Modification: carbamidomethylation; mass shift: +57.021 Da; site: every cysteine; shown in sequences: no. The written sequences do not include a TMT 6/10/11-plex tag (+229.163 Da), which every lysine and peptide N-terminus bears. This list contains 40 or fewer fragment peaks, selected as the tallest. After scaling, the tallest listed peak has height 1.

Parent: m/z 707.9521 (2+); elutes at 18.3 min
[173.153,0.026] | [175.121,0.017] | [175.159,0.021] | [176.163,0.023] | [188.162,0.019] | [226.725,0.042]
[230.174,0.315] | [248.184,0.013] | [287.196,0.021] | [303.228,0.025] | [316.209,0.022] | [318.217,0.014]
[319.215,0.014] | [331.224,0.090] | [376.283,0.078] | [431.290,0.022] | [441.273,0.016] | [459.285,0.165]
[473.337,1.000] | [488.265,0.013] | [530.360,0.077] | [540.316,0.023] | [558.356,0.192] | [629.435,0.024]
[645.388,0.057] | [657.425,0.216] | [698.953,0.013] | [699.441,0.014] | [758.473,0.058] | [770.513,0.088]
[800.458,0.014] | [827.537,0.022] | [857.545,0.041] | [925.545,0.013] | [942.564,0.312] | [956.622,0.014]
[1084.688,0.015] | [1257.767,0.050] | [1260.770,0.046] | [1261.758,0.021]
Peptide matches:
* TQVVIGDPK - 0.99
Modified residues: only the fixed ones
Formula: C58[13C]8H113N13[15N]2O18
Monoisotopic mass: 1413.8597 Da
Error: +21.1 ppm
Explained intensity: 87%
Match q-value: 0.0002
Observed mass: 1413.890 Da
Residues the ladder does not order: none
Marked peaks:
[173.153,0.026] unassigned | [175.121,0.017] unassigned | [175.159,0.021] unassigned | [176.163,0.023] unassigned | [188.162,0.019] unassigned | [226.725,0.042] unassigned
[230.174,0.315] tag ion | [248.184,0.013] unassigned | [287.196,0.021] unassigned | [303.228,0.025] a1 | [316.209,0.022] unassigned | [318.217,0.014] unassigned
[319.215,0.014] unassigned | [331.224,0.090] b1 | [376.283,0.078] y1 | [431.290,0.022] a2 | [441.273,0.016] b2-H2O | [459.285,0.165] b2
[473.337,1.000] y2 | [488.265,0.013] unassigned | [530.360,0.077] a3 | [540.316,0.023] unassigned | [558.356,0.192] b3 | [629.435,0.024] a4
[645.388,0.057] y4 | [657.425,0.216] b4 | [698.953,0.013] unassigned | [699.441,0.014] prec-NH3²⁺ | [758.473,0.058] y5 | [770.513,0.088] b5
[800.458,0.014] unassigned | [827.537,0.022] b6 | [857.545,0.041] y6 | [925.545,0.013] b7-NH3 | [942.564,0.312] b7 | [956.622,0.014] y7
[1084.688,0.015] unassigned | [1257.767,0.050] unassigned | [1260.770,0.046] unassigned | [1261.758,0.021] unassigned

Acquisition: Species: Arabidopsis thaliana. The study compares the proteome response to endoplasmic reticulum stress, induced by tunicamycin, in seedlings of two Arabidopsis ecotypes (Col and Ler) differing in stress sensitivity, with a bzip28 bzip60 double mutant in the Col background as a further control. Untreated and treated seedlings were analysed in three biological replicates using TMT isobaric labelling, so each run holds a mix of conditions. Sample conditions: material: whole seedlings. Digestion protease: trypsin. The fragmentation method was HCD, and the measurements were made on Q Exactive.